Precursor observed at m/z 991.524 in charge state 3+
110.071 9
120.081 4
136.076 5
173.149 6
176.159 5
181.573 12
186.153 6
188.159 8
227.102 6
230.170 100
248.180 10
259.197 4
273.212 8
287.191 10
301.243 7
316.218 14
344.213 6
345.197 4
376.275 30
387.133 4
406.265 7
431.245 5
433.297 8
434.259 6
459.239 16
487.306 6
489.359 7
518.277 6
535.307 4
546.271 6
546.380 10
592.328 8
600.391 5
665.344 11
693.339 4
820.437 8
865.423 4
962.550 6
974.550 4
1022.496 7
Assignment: [+229.1629]-GFTGIDSDYEK[+229.1629]PETPEC[+57.0215]VLK[+229.1629] (very likely)
Modifications: a TMT 6/10/11-plex tag on the N-terminus, a TMT 6/10/11-plex tag on K11, carbamidomethylation on C17 and a TMT 6/10/11-plex tag on K20 | Chemical formula: C124[13C]12H213N26[15N]3O42S | Calculated mass: 2971.5457 Da | Explained intensity: 53% | Measured neutral mass: 2971.550 Da | Order not shown by the fragments: I5-D6, S7-D8, Y9-T14, P15-V18
Assignments:
120.081,immonium F
136.076,immonium Y
230.170,intact tag
259.197,a1
287.191,b1
376.275,y1
387.133,PEC[+57.0215] internal
406.265,a2
434.259,b2
489.359,y2
535.307,b3
592.328,b4
820.437,b6
974.550,y6
1022.496,b8

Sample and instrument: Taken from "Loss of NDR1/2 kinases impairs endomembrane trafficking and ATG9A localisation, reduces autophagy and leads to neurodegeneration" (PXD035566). Origin (species): Mus musculus. Sample conditions: strain: C57BL/6J background; material: hippocampus; time: postnatal day 20; extract: total proteome (phospho-enrichment flow-through), high-pH reversed-phase fraction; tmt mix: 5 control and 5 Ndr1/2 double knockout hippocampi; fraction: high-pH fraction 4. Digest: trypsin. Peptides were fragmented with HCD and the spectra were recorded on Orbitrap Eclipse.